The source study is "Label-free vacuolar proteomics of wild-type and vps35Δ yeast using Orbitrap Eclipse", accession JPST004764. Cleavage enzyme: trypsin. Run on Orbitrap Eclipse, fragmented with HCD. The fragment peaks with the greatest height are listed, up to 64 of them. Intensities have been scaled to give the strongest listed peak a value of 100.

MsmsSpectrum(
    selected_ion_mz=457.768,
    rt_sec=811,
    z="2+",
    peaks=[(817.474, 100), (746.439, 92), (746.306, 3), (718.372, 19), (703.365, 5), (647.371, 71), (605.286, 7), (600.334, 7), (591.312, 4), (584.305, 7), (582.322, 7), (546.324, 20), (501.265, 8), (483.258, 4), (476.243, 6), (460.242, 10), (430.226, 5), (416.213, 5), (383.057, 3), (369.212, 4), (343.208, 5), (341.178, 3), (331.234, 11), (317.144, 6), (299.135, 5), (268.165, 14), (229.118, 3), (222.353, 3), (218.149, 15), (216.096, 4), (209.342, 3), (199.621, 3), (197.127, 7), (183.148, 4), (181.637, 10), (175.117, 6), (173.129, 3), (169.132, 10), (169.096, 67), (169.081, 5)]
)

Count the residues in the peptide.
9 amino acid residues.

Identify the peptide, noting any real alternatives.
PAVTSQLAK (prob. 99%)

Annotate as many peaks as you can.
218.149 (y(2)), 331.234 (y(3)), 546.324 (y(5)), 647.371 (y(6)), 746.439 (y(7)), 817.474 (y(8)), 169.096 (b(2)), 268.165 (b(3)), 369.212 (b(4)), 584.305 (b(6)), 216.096 (internal SQ), 299.135 (internal TSQ-H2O), 317.144 (internal TSQ), 416.213 (internal VTSQ), 430.226 (internal TSQL)